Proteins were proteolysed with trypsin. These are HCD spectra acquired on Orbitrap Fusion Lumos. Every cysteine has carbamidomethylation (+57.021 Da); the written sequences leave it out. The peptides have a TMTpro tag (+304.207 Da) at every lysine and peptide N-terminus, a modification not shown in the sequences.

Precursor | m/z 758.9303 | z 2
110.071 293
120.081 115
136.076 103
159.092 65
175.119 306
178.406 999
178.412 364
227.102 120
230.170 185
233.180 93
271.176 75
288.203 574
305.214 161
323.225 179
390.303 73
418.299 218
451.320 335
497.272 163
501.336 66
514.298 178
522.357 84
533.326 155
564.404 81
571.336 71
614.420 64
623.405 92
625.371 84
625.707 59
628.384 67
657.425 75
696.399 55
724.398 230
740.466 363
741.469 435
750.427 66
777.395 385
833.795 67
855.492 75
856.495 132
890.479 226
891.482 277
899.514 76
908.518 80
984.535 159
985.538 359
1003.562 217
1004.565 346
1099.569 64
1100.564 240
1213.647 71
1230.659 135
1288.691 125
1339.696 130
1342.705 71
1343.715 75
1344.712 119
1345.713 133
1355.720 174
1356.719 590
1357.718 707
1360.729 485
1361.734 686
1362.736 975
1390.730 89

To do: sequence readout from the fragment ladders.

The precursor's neutral mass is 1515.846 Da, given m/z 758.9303 and charge 2+.

Stepping through the y ions from the C-terminus, beginning from water plus a proton (19.018):
y1 175.119: +156.101 = R
y2 288.203: +113.084 = L/I
y4 514.298: +226.095 = a gap that could be E + P
y6 740.466: +226.168 = tentatively L/I + L/I
y7 855.492: +115.026 = D
y8 984.535: +129.043 = E
y9 1099.569: +115.034 = D
Subtract the last y ion from the whole peptide (MH+): 417.28 = L/I with the terminal +304.21

b ions: N-terminus first, starting mass one proton (1.007):
b1 418.299: +417.292 = L/I with the terminal +304.21
b2 533.326: +115.027 = D
b4 777.395: +244.069 = a gap that could be D + E, or M(+15.99) + P
b5 890.479: +113.084 = L/I
b6 1003.562: +113.083 = L/I

Reading, N- to C-terminus: LDEDLL[226.095]LR (unresolved stretches are given as masses). I and L are not distinguished.

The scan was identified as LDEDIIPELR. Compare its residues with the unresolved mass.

226.095: PE, 226.095 by calculation
Whole peptide: calculated 1515.847 Da, measured 1515.846.

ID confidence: secure
Fragment ions:
175.12 → y1
271.18 → y2-NH3
288.20 → y2
305.21 → whole tag
390.30 → a1
418.30 → b1
497.27 → y4-NH3
514.30 → y4
533.33 → b2
740.47 → y6
777.40 → b4
855.49 → y7
890.48 → b5
984.54 → y8
1003.56 → b6
1099.57 → y9